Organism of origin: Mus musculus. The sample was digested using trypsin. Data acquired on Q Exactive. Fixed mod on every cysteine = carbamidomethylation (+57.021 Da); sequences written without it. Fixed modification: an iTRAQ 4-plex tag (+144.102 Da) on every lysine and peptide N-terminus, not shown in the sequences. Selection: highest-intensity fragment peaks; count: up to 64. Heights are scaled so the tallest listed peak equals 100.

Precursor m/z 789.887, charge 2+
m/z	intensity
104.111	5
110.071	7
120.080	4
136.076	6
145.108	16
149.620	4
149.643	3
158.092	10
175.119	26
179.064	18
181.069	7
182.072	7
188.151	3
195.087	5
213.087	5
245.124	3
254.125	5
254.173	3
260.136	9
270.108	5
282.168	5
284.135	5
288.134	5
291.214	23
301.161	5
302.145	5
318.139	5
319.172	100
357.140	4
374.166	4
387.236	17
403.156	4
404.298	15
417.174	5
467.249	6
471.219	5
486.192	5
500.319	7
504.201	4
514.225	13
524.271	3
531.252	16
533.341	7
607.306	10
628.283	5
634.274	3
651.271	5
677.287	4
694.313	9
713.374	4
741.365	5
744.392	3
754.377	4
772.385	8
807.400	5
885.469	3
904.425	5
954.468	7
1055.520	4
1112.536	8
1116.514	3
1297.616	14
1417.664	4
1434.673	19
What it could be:
1) HGQGTFIYPDGSR 0.90
PTMs: only the fixed ones | Chemical formula: C67[13C]3H103N20[15N]O21 | Intensity explained: 59% | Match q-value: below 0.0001 | Source protein: Radial spoke head 1 homolog (Rsph1, Q8VIG3) | Residues: 77-89 | Protein's organism: Mus musculus
Annotation: immonium H 110.071; immonium F 120.080; immonium Y 136.076; cleaved tag 145.108; y1-NH3 158.092; y1 175.119; internal PD 213.087; y2-NH3 245.124; a1 254.173; internal PDG 270.108; b1 282.168; y3-H2O 301.161; y3-NH3 302.145; y3 319.172; internal PDGS 357.140; y4-NH3 417.174; b3 467.249; y5-NH3 514.225; b4 524.271; y5 531.252; b5-H2O 607.306; y6-NH3 677.287; y6 694.313; a6 744.392; b6-H2O 754.377; b6 772.385; y7 807.400; b7 885.469; y8 954.468; y9 1055.520; y10 1112.536; y12 1297.616